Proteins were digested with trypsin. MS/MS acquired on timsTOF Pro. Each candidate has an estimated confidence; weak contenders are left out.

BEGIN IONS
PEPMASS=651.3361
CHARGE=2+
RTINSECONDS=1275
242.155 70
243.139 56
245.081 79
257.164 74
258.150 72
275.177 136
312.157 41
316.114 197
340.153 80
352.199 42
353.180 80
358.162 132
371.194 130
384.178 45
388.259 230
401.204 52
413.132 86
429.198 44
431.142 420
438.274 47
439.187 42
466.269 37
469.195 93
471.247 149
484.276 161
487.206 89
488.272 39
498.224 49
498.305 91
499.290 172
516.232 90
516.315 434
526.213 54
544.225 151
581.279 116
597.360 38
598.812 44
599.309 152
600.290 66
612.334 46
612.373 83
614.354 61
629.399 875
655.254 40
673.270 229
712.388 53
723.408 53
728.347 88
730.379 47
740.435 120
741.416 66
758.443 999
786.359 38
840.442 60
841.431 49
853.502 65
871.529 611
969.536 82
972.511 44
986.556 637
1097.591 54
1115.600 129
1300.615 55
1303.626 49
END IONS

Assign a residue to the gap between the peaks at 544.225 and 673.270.
It works out to 129.045, which fits glutamate (E) (residue mass 129.043).

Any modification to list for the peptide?
The answer is no.

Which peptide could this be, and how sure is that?
DAEDLELQIQK [near certain, 99%]

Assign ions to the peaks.
y6	758.44
y5	629.40
y8	986.56
y7	871.53
y4	516.32
b4	431.14
y3	388.26
b6	673.27
b3	316.11
y4-NH3	499.29
LELQ internal	484.28
b5	544.23
DLEL internal	471.25
EDL internal	358.16
ELQ internal	371.19
y9	1115.60
y6-H2O	740.44
y4-H2O	498.31
a5	516.23
EDLE internal	487.21
b4-H2O	413.13
y5-NH3	612.37
y8-NH3	969.54
EDL-H2O internal	340.15
y2-H2O	257.16
y6-NH3	741.42
y9-H2O	1097.59
b5-H2O	526.21
AEDL internal	429.20
b6-H2O	655.25
b7	786.36

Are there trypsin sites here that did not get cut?
Zero.

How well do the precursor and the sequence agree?
Theory gives m/z 651.3328; the error is then +5.1 ppm.